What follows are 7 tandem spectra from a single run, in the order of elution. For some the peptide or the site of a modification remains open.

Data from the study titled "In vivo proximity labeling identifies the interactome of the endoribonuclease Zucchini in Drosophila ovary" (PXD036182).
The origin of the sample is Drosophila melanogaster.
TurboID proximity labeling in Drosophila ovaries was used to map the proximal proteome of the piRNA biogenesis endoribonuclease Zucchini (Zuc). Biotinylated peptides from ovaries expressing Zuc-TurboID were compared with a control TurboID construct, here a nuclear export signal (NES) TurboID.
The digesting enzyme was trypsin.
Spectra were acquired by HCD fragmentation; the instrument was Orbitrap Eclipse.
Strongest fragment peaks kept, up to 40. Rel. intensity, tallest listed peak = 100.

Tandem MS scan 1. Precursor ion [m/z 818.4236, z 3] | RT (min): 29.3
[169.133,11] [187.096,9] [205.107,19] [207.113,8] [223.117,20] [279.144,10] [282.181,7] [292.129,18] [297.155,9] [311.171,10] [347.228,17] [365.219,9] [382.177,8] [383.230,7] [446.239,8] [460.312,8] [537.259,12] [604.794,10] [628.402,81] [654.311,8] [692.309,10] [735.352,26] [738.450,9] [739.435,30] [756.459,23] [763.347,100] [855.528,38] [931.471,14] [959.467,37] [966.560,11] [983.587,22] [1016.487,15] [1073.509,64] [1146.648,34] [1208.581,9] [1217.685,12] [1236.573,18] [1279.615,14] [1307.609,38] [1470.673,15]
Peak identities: 282.181 is int(PAL), 292.129 is int(YQ), 297.155 is int(QPA), 311.171 is int(PVGG), 347.228 is y3, 382.177 is b8++, 383.230 is int(PALT), 460.312 is y4, 537.259 is b12++, 628.402 is y6, 654.311 is b14++, 692.309 is b7, 735.352 is a8, 738.450 is y7-H2O, 739.435 is y7-NH3, 756.459 is y7, 763.347 is b8, 855.528 is y8, 931.471 is a10, 959.467 is b10, 966.560 is y9-NH3, 983.587 is y9, 1016.487 is b11, 1073.509 is b12, 1146.648 is y10, 1208.581 is a13, 1217.685 is y11, 1236.573 is b13, 1279.615 is a14, 1307.609 is b14, 1470.673 is b15
Putative peptide: (+57.02)-SRGGYGGAPVGGYAYQVQPALTVK
Conf.: tentative
Not ruled out: -
Observed mass: 2452.249 Da

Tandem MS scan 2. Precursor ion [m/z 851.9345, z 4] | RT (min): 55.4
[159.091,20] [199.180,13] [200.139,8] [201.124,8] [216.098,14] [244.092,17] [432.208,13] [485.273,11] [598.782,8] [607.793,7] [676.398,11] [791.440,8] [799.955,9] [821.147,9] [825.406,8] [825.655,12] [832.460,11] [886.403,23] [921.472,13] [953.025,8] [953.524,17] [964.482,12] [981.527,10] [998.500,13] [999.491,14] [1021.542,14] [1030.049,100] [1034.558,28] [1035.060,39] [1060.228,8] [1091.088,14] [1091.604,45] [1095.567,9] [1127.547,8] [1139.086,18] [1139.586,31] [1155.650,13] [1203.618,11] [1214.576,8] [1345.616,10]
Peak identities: 598.782 is b11-H2O++, 607.793 is b11++, 676.398 is y6, 886.403 is b8, 921.472 is y8, 981.527 is y17++, 999.491 is b9, 1021.542 is y18-NH3++, 1030.049 is y18++, 1095.567 is y19++, 1127.547 is b10, 1139.086 is y20++, 1139.586 is y20++ iso1, 1214.576 is b11, 1345.616 is b12
Putative peptide: EYRPDGPALQSMPSEQIRSQLVNMSTVLTR isolated at M+1
Conf.: fairly confident
Not ruled out: -
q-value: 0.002 | Taxon: Drosophila melanogaster | Observed mass: 3403.709 Da (M+1 peak)

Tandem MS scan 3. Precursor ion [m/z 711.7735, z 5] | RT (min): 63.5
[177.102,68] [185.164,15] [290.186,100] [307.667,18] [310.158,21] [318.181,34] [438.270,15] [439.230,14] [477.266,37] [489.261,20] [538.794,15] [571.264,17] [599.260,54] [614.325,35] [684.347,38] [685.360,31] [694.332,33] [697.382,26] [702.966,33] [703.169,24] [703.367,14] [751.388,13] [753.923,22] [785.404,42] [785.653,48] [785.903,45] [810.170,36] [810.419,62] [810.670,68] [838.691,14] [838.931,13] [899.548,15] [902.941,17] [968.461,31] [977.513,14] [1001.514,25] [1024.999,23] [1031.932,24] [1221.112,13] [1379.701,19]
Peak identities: 177.102 is a1, 290.186 is a2, 307.667 is y6++, 318.181 is b2, 477.266 is y5, 614.325 is y6, 685.360 is y7, 697.382 is b11++, 753.923 is b12++, 902.941 is y16++, 968.461 is y17++, 1024.999 is y18++
Putative peptide: (+57.02)-FLVHNVRELEVLLMQNRVYC(+57.02)GEIAHGVSSK
Conf.: doubtful
Not ruled out: -
Observed mass: 3553.831 Da

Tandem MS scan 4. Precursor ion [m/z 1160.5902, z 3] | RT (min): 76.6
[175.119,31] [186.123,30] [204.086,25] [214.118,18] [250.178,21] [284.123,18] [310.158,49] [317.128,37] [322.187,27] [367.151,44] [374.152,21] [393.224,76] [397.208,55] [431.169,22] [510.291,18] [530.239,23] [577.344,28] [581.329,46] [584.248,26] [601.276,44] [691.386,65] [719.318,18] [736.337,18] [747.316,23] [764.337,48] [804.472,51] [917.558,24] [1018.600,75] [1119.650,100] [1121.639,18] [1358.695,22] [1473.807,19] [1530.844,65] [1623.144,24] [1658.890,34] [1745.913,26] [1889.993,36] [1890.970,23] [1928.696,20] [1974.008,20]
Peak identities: 175.119 is y1, 186.123 is a2, 214.118 is b2, 284.123 is int(PGE), 317.128 is int(VC(+57.02)G), 322.187 is y2, 374.152 is b3, 393.224 is y3, 397.208 is int(PGEL), 431.169 is b4, 510.291 is int(PGELL), 530.239 is b5, 577.344 is y5, 581.329 is int(PGELLA), 584.248 is b6-NH3, 601.276 is b6, 691.386 is y6, 747.316 is b7-NH3, 764.337 is b7, 804.472 is y7, 917.558 is y8, 1018.600 is y9, 1119.650 is y10, 1530.844 is y12, 1658.890 is y14, 1889.993 is y17
Putative peptide: NVC(+57.02)GVAYPGELLAVM(+15.99)GSSGAGK(+226.08)TTLLNALAFR
Conf.: leaning
Not ruled out: NVC(+57.02)GVAYP(+15.99)GELLAVMGSSGAGK(+226.08)TTLLNALAFR, doubtful
Positional isomers that this scan does not fully resolve.
Observed mass: 3478.749 Da

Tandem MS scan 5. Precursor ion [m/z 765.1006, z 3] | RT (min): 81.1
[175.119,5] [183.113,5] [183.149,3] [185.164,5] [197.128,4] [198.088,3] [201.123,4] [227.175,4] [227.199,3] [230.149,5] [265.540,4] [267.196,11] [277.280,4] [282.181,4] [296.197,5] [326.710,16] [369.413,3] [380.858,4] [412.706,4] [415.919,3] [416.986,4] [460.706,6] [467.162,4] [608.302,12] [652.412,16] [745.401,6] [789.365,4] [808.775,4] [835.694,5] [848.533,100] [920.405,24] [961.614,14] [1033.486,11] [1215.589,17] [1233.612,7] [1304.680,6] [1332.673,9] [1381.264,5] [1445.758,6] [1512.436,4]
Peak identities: 175.119 is y1, 183.113 is int(VT-H2O), 197.128 is int(PV), 201.123 is int(VT), 282.181 is int(PLA), 326.710 is y6++, 460.706 is b7++, 608.302 is b10-H2O++, 652.412 is y6, 789.365 is b6, 848.533 is y8, 920.405 is b7, 961.614 is y9, 1033.486 is b8, 1215.589 is b10-H2O, 1233.612 is b10, 1304.680 is a11, 1332.673 is b11, 1445.758 is b12
Putative peptide: YARPDWMIVTVLPVPPLAVR
Conf.: fairly confident
Not ruled out: -
Precursor error: -0.7 ppm | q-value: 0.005 | Observed mass: 2292.280 Da

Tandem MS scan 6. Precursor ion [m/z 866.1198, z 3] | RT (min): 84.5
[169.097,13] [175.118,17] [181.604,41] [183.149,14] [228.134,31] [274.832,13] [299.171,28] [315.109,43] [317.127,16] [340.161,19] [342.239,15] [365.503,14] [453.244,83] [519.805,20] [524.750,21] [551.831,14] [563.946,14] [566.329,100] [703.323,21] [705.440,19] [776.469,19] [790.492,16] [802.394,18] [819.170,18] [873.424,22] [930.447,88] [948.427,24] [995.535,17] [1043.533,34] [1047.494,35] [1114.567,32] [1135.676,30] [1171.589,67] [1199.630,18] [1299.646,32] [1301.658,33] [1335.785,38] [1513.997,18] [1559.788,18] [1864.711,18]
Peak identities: 169.097 is int(PA), 175.118 is y1, 228.134 is int(VGA), 299.171 is int(GAIG), 317.127 is int(C(+57.02)VG), 340.161 is b3, 453.244 is b4, 566.329 is b5, 703.323 is y5, 776.469 is b7, 802.394 is y6, 873.424 is y7, 930.447 is y8, 1043.533 is y9, 1114.567 is y10, 1171.589 is y11, 1299.646 is y13
Putative peptide: (+57.02)-NPALIPLYVC(+57.02)VGAGAIGAVYYMAR
Conf.: leaning
Not ruled out: -
Observed mass: 2595.338 Da

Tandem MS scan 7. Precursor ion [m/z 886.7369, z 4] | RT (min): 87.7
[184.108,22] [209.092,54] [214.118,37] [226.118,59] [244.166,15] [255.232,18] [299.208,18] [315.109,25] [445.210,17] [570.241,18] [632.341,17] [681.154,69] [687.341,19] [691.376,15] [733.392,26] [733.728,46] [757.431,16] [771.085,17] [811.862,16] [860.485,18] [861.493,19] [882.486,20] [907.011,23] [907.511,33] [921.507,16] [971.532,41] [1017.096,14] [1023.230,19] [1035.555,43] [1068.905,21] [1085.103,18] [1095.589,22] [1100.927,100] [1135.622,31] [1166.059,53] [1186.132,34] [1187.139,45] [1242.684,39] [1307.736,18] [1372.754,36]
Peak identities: 226.118 is b2-NH3, 445.210 is int(PFAE), 632.341 is y5, 687.341 is b6, 907.011 is y15++, 907.511 is y15++ iso1, 971.532 is y16++, 1035.555 is y17++, 1085.103 is y18++, 1100.927 is y28+++, 1135.622 is y19++, 1186.132 is y20++, 1242.684 is y21++
Putative peptide: NKPFAEIMKLTTVQEGIIVRC(+57.02)IQQLNETLR isolated at M+1
Conf.: fairly confident
Not ruled out: -
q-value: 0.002 | Taxon: Drosophila melanogaster | Observed mass: 3542.918 Da (M+1 peak)